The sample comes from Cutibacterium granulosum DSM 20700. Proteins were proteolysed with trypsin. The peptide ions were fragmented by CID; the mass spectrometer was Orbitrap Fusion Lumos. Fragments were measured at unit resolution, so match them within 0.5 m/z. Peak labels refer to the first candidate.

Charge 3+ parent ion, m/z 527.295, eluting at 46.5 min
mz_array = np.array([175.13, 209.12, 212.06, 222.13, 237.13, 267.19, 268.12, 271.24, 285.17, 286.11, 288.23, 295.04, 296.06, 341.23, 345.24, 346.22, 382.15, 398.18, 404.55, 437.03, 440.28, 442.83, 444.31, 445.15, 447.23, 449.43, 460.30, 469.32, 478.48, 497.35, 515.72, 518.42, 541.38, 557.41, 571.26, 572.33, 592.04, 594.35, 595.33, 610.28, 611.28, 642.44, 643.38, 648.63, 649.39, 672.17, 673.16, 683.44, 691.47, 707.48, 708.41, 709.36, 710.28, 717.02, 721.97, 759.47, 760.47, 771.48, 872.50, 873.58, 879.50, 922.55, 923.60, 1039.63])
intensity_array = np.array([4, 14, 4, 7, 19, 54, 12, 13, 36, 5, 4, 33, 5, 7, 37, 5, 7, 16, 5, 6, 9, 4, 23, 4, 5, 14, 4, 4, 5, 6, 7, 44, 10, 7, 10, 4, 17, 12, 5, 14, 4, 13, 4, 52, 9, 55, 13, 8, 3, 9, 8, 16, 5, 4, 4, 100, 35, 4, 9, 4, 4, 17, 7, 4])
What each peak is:
| m/z | ion |
|---|---|
| 175.13 | y1 |
| 444.31 | y3 |
| 541.38 | y4 |
| 271.24 | y4++ |
| 449.43 | y8++ |
| 592.04 | y11++ |
| 648.63 | y12++ |
| 717.02 | y13++ |
| 285.17 | b2 |
| 398.18 | b3 |
| 469.32 | b4 |
| 683.44 | b6 |
| 1039.63 | b10 |
| 440.28 | y8-H2O++ |
| 267.19 | b2-H2O |
| 445.15 | y3 13C |
ID: FHLAVDAGLDPIRR (prob. 99%)
Formula: C71H114N22O19
Calculated mass: 1578.8631 Da
Share of listed intensity explained: 30%
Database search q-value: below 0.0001
Measured neutral mass: 1578.863 Da
Order not fixed by the main ion series: V5-D6, A7-D10, I12-R13